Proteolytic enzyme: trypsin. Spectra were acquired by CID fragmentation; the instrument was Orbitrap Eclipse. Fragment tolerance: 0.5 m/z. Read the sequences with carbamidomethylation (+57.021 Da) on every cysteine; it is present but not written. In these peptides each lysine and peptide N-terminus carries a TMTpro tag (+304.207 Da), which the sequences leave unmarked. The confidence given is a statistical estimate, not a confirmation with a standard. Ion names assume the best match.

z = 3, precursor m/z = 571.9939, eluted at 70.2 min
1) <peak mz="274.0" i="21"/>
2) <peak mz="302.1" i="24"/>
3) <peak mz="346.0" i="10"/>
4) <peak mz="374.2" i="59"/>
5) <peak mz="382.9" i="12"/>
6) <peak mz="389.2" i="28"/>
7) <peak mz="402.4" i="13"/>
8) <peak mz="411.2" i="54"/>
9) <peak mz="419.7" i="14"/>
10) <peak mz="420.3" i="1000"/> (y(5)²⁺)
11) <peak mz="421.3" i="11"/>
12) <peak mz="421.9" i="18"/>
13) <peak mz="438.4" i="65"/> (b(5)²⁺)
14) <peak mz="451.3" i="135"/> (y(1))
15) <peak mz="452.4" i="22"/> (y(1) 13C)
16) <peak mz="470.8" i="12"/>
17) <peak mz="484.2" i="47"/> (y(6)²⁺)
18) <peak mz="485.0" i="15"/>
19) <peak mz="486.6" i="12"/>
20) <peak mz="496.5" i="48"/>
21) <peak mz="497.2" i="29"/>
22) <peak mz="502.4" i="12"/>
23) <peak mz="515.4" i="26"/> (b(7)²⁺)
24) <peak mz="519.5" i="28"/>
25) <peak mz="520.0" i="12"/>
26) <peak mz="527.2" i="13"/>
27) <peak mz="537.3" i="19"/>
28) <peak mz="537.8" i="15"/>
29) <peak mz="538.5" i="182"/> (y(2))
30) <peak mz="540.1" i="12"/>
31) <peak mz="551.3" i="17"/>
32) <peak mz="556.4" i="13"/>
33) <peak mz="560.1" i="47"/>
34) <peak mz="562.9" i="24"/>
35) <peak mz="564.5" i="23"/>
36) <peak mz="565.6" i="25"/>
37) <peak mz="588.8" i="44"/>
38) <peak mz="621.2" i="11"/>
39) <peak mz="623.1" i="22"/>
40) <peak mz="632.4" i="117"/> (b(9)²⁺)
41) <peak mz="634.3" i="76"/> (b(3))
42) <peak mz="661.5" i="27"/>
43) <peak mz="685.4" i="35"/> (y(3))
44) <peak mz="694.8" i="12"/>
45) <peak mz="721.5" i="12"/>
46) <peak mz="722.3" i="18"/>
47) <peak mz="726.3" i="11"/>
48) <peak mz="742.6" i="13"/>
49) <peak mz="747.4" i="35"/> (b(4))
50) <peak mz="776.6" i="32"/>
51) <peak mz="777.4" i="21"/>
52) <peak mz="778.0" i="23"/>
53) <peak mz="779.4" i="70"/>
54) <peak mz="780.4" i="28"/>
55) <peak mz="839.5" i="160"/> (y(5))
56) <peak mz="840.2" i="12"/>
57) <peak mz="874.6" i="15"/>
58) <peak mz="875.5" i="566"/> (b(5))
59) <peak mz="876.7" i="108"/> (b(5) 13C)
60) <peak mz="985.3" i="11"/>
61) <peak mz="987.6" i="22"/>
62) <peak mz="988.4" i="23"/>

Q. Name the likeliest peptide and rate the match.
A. AEELQPGFSK
Reliability: 0.99

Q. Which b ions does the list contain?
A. b3, b4, b5, b7 and b9.